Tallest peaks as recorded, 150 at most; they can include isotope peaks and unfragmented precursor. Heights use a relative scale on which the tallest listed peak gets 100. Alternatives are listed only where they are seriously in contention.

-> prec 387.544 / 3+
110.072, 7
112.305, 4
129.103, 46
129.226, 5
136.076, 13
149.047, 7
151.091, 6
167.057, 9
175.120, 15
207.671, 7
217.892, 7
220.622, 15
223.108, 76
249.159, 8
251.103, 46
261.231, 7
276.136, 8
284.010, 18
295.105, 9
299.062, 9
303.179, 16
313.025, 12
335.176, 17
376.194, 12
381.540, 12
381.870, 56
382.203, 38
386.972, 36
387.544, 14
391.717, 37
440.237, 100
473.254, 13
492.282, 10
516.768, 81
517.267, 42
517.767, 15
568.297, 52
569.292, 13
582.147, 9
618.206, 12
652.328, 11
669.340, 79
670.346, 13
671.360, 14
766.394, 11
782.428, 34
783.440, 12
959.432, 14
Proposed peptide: KSYLTQHQR - secure, 99%
PTMs: none | Molecular formula: C50H81N17O15 | Monoisotopic mass: 1159.6098 Da | Share of listed intensity explained: 73% | Cleavages seen: 8 of 8 | Protein match: Zinc finger protein 264 (ZNF264, O43296) | Residues: 271-279 | Organism: Homo sapiens | Order not shown by the fragments: none
Peak annotations:
y_1 175.120
y_2 303.179
y_3 440.237
y_3²⁺ 220.622
y_4 568.297
y_5 669.340
y_5²⁺ 335.176
y_6 782.428
y_6²⁺ 391.717
y_7²⁺ 473.254
y_8²⁺ 516.768
b_4 492.282
y_4-NH3²⁺ 276.136
p-H2O³⁺ 381.540
p-NH3³⁺ 381.870
p³⁺ 387.544
int. SY-CO 223.108
int. SY 251.103
imm H 110.072
imm Y 136.076
p-NH3³⁺ M+1 382.203
y_8²⁺ M+1 517.267
y_8²⁺ M+2 517.767
y_5 M+1 670.346

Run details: Species of origin: Homo sapiens. The enzyme used for digestion was trypsin. Tandem mass spectra were obtained by HCD.